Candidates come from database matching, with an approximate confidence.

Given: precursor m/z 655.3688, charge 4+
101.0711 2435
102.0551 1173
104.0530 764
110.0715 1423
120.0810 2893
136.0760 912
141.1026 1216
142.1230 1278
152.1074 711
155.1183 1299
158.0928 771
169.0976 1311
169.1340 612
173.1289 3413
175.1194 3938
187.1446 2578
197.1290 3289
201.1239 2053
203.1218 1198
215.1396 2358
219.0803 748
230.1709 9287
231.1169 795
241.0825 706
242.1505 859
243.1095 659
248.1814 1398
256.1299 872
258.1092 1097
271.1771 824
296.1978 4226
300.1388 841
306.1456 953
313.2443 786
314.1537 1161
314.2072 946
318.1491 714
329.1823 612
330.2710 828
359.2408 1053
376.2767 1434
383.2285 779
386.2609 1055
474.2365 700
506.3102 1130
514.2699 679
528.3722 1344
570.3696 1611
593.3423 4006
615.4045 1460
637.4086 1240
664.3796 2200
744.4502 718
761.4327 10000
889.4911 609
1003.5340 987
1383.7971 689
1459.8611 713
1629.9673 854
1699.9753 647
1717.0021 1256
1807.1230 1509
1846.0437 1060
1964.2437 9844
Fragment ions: 175.1194 y1; 359.2408 y3; 506.3102 y4; 593.3423 y5; 664.3796 y6; 761.4327 y7; 889.4911 y8; 1003.5340 y9; 1459.8611 y11; 1629.9673 y13; 1717.0021 y14; 1846.0437 y15; 215.1396 b2; 314.2072 b3; 158.0928 y1-NH3; 271.1771 y2-NH3; 1699.9753 y14-NH3; 197.1290 b2-H2O; 296.1978 b3-H2O; 514.2699 b5-H2O; 187.1446 a2; 141.1026 internal PA-CO; 169.0976 internal PA; 173.1289 internal TV-CO; 201.1239 internal TV; 203.1218 internal VM-CO; 219.0803 internal MS; 231.1169 internal VM; 242.1505 internal LQ; 243.1095 internal NQ; 256.1299 internal PAS; 258.1092 internal QE; 300.1388 internal VMS-H2O; 306.1456 internal ASF; 318.1491 internal VMS; 329.1823 internal SLQ; 474.2365 internal PASFA; 528.3722 internal GLK(tmt); 615.4045 internal SGLK(tmt); 101.0711 Q immonium; 102.0551 E immonium; 104.0530 M immonium; 120.0810 F immonium; 230.1709 whole tag
Peptide candidates:
1. LTVMSLQESGLK(tmt)VNQPASFAIR	99%
Chemical formula: C113[13C]4H197N30[15N]O34S
Calculated monoisotopic mass: 2617.4464 Da
Bonds covered: 14 of 21
Protein match: Filamin-B (FLNB, O75369)
Precursor neutral mass: 2617.446 Da

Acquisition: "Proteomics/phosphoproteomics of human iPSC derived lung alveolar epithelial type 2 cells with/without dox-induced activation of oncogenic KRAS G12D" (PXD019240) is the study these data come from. Taxon: Homo sapiens. Sample details: strain: iPSC line with NKX2-1 GFP and SFTPC tdTomato reporters; material: iPSC-derived alveolar epithelial type 2 cells; genotype: doxycycline-inducible KRAS G12D in AAVS1; extract: whole proteome; tmt mix: doxycycline vs vehicle. Proteolytic enzyme: trypsin. Instrument for these spectra: Q Exactive HF-X. Fragment peaks have been charge-reduced to 1+ wherever their charge could be determined.